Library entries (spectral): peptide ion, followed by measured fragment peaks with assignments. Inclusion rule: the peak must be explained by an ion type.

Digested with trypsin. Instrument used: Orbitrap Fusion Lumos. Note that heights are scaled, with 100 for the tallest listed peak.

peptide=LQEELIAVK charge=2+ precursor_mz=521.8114
102.055 46 imm(E)
129.102 39 y(1)-H2O
130.086 22 y(1)-NH3
147.113 58 y(1)
225.123 23 b(2)-NH3
242.149 35 b(2)
317.218 41 y(3)
672.429 23 y(6)
801.470 100 y(7)
911.519 52 y(8)-H2O
912.502 39 y(8)-NH3
Probability correct: 99%

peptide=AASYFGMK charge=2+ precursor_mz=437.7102
115.087 91 a(2)
129.102 57 y(1)-H2O
130.086 30 y(1)-NH3
143.082 41 b(2)
147.113 68 y(1)
278.153 23 y(2)
335.174 57 y(3)
482.243 75 y(4)
645.306 28 y(5)
732.338 100 y(6)
803.375 29 y(7)
Probability correct: 99%

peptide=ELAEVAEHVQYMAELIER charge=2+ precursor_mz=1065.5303
110.071 14 imm(H)
175.119 20 y(1)
201.086 28 internal-AE
209.139 7 internal-HV-CO
215.139 23 a(2)
225.123 10 b(2)-H2O
237.135 9 internal-HV
243.134 26 b(2)
296.160 15 b(3)-H2O
300.156 13 internal-AEV
304.162 7 y(2)
314.171 24 b(3)
338.145 10 internal-AEH
425.201 17 b(4)-H2O
437.216 8 internal-VAEH
443.213 29 b(4)
530.330 24 y(4)
542.281 7 b(5)
613.319 7 b(6)
659.373 7 y(5)
730.416 13 y(6)
736.343 7 b(13)++
742.360 7 b(7)
851.430 8 a(8)
861.442 33 y(7)
879.421 25 b(8)
944.462 10 y(16)++
978.488 12 b(9)
1024.513 43 y(8)
1056.535 8 precursor-H2O++
1106.543 9 b(10)
1135.546 15 y(9)-NH3
1152.567 100 y(9)
1251.636 88 y(10)
1388.701 84 y(11)
1517.736 36 y(12)
1588.777 68 y(13)
1687.846 10 y(14)
Probability correct: 99%